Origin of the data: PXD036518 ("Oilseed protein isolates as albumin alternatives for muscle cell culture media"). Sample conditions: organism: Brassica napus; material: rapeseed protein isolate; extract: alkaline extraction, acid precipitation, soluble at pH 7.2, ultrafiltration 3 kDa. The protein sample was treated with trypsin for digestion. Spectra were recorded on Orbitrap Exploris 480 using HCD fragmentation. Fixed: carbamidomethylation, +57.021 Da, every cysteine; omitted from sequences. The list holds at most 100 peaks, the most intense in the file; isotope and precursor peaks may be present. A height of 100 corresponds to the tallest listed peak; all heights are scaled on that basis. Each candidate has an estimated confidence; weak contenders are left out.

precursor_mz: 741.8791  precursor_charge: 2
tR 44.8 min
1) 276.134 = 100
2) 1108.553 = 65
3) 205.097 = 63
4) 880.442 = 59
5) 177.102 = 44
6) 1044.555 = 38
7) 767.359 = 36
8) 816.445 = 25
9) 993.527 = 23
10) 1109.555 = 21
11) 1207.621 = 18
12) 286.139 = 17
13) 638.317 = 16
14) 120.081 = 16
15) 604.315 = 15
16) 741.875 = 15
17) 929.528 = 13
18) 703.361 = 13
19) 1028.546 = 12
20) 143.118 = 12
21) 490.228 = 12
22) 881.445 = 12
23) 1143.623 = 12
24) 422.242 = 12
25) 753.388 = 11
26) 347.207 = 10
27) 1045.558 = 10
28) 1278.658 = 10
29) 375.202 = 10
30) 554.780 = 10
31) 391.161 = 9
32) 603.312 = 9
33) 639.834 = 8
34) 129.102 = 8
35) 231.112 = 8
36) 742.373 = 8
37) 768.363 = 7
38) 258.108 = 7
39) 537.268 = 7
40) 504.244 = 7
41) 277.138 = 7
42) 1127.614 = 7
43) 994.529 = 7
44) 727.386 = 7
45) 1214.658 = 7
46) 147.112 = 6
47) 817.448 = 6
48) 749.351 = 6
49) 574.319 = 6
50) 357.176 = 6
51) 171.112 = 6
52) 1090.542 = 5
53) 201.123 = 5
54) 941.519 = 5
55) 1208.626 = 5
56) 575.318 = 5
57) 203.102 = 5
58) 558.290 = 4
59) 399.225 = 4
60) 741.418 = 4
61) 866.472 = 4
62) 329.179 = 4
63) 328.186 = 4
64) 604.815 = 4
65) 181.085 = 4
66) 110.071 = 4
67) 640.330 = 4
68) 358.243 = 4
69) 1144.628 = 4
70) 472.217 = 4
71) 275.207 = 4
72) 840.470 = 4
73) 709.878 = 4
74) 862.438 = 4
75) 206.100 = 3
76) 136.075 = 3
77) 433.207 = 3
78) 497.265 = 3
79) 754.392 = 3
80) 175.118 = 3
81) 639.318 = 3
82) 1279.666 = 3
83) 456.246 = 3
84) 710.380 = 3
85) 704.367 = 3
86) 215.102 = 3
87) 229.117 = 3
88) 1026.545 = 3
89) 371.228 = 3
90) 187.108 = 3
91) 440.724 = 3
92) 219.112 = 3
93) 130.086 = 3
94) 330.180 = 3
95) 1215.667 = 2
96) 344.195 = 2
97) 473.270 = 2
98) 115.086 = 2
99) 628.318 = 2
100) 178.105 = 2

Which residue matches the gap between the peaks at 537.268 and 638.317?
Between the peaks lies a gap of 101.049, matching threonine (T), for which the residue mass is 101.048.

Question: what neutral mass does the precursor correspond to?
1481.744 Da, where the mass equals 2 times (m/z − 1.00728).

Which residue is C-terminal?
Lysine [K].

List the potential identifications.
1. GFAVDIIETDM(ox)KK (99%)

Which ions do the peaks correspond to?
120.081: imm F
129.102: y1-H2O
130.086: y1-NH3
143.118: AV-CO internal
147.112: y1
171.112: AV internal
177.102: a2
178.105: a2+i
187.108: VD-CO internal
201.123: DI-CO internal
205.097: b2
206.100: b2+i
215.102: VD internal
219.112: FA internal
229.117: DI internal
275.207: y2
276.134: b3
277.138: b3+i
286.139: AVD internal
328.186: VDI internal
347.207: a4
358.243: y3-CH4SO
375.202: b4
391.161: DM(ox)K internal
399.225: AVDI internal
422.242: y3
433.207: FAVD internal
440.724: y7^2
472.217: b5-H2O
473.270: y4-CH4SO
490.228: b5
497.265: y8^2
537.268: y4
554.780: y9^2
574.319: y5-CH4SO
575.318: a6
603.312: b6
604.315: y10^2
604.815: y10^2+i
638.317: y5
639.318: y5+i
639.834: y11^2
703.361: y6-CH4SO
704.367: y6-CH4SO+i
709.878: p-CH4SO^2
710.380: p-CH4SO^2+i
741.875: p^2
742.373: p^2+i
749.351: y6-H2O
767.359: y6
768.363: y6+i
816.445: y7-CH4SO
817.448: y7-CH4SO+i
862.438: y7-H2O
880.442: y7
881.445: y7+i
929.528: y8-CH4SO
993.527: y8
994.529: y8+i
1044.555: y9-CH4SO
1045.558: y9-CH4SO+i
1090.542: y9-H2O
1108.553: y9
1109.555: y9+i
1143.623: y10-CH4SO
1144.628: y10-CH4SO+i
1207.621: y10
1208.626: y10+i
1214.658: y11-CH4SO
1215.667: y11-CH4SO+i
1278.658: y11
1279.666: y11+i
Further peaks fit a co-eluting peptide: AADVVSTIVQNNPR (2+, m/z 742.40): y1 175.118, b3 258.108, b4 357.176, b5 456.246, y5 628.318, y6 727.386, y7 840.470, y8 941.519, y9 1028.546, y10 1127.614